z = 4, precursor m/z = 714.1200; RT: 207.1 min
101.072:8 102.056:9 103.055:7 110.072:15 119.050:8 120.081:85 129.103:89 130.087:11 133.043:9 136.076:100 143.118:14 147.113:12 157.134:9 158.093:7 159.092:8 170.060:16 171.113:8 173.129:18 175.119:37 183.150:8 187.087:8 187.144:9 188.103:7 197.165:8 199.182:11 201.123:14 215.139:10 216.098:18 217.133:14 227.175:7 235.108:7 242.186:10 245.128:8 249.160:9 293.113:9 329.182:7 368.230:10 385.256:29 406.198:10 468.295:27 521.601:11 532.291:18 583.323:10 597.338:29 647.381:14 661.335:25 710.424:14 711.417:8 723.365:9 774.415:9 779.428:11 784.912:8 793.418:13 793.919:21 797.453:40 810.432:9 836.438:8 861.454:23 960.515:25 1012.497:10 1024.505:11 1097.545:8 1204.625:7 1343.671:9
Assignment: KIYEIYSDFALKNPFYSLEM[Oxidation]PIR
Estimated probability: 0.99
Theoretical neutral mass: 2852.4459 Da
Precursor error: +1.8 ppm
Share of listed intensity explained: 63%
Protein: Trafficking protein particle complex subunit 4 (TRAPPC4, Q9Y296)
Position in protein: 172-194
Species: Homo sapiens
Precursor neutral mass: 2852.451 Da
Order not shown by the fragments: K1-I2, Y3-I5, S7-D8, F9-L11, K12-N13, P14-F15, P21-I22
Ion assignments:
175.119 y1 +R
385.256 y3 +PI
532.291 y4 +M[Oxidation]
661.335 y5 +E
774.415 y6 +L
861.454 y7 +S
1024.505 y8 +Y
242.186 b2 +KI
647.381 b5 +YEI
810.432 b6 +Y
1012.497 b8 +SD
1343.671 b11 +FAL
793.418 b13²⁺ +KN
158.093 y1-NH3
368.230 y3-NH3
468.295 y4-CH4SO
597.338 y5-CH4SO
710.424 y6-CH4SO
797.453 y7-CH4SO
960.515 y8-CH4SO
784.912 b13-NH3²⁺
173.129 int SL-CO
201.123 int SL
217.133 int PF-CO
245.128 int PF
293.113 int YE
406.198 int IYE
102.056 Imm-E
120.081 Imm-F
136.076 Imm-Y
793.919 b13²⁺ iso1

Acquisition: The sample under study is from Homo sapiens. Conditions of this sample: material: primary fibroblasts; treatment: untreated control; extract: cytoplasmic fraction; method: LC-MS/MS data-dependent, Q Exactive, label-free. The proteins were cleaved with trypsin. Which fragmentation method? HCD.